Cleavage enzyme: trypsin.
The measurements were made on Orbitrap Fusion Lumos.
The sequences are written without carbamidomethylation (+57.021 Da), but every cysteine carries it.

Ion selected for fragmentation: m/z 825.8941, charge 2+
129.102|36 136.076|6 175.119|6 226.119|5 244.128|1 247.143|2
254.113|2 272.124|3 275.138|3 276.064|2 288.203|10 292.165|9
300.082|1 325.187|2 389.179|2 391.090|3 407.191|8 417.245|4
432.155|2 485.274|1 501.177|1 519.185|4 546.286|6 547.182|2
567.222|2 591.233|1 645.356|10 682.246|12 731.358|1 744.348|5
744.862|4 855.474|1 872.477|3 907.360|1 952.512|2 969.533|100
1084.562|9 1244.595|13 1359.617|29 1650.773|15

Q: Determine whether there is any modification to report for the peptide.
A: No modifications to list.

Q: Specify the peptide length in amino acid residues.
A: It has 13 residues.

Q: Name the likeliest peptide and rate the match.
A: YKDCDPQVVEEIR
Chance of being right: 0.99

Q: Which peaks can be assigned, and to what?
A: [(969.533, "y8"), (1359.617, "y11"), (1650.773, "p"), (1244.595, "y10"), (682.246, "b5"), (645.356, "y5"), (288.203, "y2"), (1084.562, "y9"), (292.165, "b2"), (407.191, "b3"), (175.119, "y1"), (136.076, "Imm-Y"), (546.286, "y4"), (226.119, "int. PQ"), (519.185, "int. KDCD"), (417.245, "y3"), (275.138, "b2-NH3"), (391.090, "int. DCD"), (872.477, "y7"), (325.187, "int. PQV"), (389.179, "b3-H2O"), (567.222, "b4"), (276.064, "int. DC"), (952.512, "y8-NH3"), (501.177, "int. CDPQ"), (907.360, "b7"), (485.274, "y8++"), (244.128, "int. KD")]